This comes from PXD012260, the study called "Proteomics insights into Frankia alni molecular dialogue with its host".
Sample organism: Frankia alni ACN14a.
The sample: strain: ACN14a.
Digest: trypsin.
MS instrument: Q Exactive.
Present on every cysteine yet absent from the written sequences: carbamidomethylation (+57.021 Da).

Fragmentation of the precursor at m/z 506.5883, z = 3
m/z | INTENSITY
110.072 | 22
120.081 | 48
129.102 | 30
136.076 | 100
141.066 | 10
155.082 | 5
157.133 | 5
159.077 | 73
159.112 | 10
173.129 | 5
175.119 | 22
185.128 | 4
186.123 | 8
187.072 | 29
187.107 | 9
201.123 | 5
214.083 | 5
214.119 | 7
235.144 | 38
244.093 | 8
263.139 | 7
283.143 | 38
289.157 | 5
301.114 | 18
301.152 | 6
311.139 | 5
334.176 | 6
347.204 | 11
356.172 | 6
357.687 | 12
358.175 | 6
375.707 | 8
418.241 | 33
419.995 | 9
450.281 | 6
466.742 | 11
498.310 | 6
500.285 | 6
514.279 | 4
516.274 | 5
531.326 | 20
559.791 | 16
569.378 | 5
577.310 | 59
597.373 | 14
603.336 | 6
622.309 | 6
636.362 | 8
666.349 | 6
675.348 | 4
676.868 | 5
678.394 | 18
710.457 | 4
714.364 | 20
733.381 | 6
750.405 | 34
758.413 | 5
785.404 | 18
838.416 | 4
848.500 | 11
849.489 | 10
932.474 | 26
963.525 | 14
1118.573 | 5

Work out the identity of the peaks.
y1 +R (175.119); y5 (577.310); y5²⁺ (289.157); y6 +H (714.364); y6²⁺ (357.687); y7 +A (785.404); y8 +F (932.474); y8²⁺ (466.742); y9²⁺ +V (516.274); y10 +S (1118.573); y10²⁺ (559.791); y13²⁺ +GGV (666.349); b2 +DA (187.072); b3 +G (244.093); b4 +G (301.114); a2 (159.077); VS-CO internal (159.112); VS internal (187.107); GGV internal (214.119); GGVS internal (301.152); SVF internal (334.176); FAH internal (356.172); imm. H (110.072); imm. F (120.081)

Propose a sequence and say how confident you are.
{"DAGGVSVFAHPFASR": 0.99}

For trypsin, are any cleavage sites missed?
No site was missed.

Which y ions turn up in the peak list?
y1, y5, y6, y7, y8, y9, y10 and y13.